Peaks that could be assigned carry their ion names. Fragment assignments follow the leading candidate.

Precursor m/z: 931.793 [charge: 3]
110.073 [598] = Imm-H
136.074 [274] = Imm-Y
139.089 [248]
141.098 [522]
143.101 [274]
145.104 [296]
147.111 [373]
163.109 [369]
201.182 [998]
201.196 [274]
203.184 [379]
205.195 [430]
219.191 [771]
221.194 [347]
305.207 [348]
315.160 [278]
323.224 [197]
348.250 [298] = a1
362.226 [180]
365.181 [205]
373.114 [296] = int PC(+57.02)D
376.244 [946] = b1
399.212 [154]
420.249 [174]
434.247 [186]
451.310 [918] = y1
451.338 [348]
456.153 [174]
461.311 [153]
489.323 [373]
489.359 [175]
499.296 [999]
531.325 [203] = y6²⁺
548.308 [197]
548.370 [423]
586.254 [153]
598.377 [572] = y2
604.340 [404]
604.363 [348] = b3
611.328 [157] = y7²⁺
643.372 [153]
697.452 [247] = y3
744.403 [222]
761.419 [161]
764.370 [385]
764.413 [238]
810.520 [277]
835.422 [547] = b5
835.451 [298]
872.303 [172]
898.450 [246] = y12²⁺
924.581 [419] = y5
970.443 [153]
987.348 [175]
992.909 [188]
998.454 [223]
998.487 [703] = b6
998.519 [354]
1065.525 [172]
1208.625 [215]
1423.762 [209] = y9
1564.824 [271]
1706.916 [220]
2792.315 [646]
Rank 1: (+304.21)-AIDC(+57.02)AYPC(+57.02)DTTC(+57.02)HNLVFK(+304.21)
Chance of being right: 99%
PTMs: an iTRAQ 8-plex tag on the N-terminus, carbamidomethylation on C4, carbamidomethylation on C8, carbamidomethylation on C12 and an iTRAQ 8-plex tag on K18
Elemental formula: C107[13C]14H189N31[15N]2O36S3
Monoisotopic mass: 2792.3546 Da
Intensity explained: 32%
Protein: Pectin acetylesterase (Ahy_A06g027221, A0A445CMY2)
Location: 367-384
Species: Arachis hypogaea
Precursor neutral mass: 2792.357 Da

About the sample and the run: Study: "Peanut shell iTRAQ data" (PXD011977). Origin (species): Arachis hypogaea. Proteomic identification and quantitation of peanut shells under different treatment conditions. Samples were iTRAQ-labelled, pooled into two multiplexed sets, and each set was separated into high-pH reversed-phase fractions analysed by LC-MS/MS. The sample: run type: fraction series; material: shell; extract: high-pH reversed-phase peptide fraction; itraq channels: mixed treatment conditions. The proteins were cleaved with trypsin. Which instrument? TripleTOF 5600.